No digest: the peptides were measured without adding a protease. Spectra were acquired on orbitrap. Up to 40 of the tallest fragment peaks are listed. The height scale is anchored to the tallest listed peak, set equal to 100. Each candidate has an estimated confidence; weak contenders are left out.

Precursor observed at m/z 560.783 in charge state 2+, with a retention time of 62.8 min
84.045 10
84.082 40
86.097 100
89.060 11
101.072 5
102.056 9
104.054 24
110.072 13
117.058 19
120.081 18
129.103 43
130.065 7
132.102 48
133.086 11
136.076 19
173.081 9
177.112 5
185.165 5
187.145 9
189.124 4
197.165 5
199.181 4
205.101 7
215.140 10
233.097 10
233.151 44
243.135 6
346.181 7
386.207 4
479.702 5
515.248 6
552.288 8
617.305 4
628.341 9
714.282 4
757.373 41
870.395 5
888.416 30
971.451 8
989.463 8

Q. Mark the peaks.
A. 84.045 [E-18 immonium] | 84.082 [K-17 immonium] | 86.097 [L/I immonium] | 101.072 [Q immonium] | 102.056 [E immonium] | 104.054 [M immonium] | 132.102 [y1] | 205.101 [int(MT-28)] | 215.140 [y2-18] | 233.097 [int(MT)] | 233.151 [y2] | 243.135 [int(EL)] | 346.181 [y3-18] | 386.207 [b3] | 515.248 [b4] | 757.373 [b6] | 888.416 [b7] | 971.451 [b8-18] | 989.463 [b8]

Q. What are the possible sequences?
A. KEQELEMTI (confidence 99%)

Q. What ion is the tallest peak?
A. m/z 86.097 corresponds to L/I immonium, i.e. the immonium ion of leucine or isoleucine.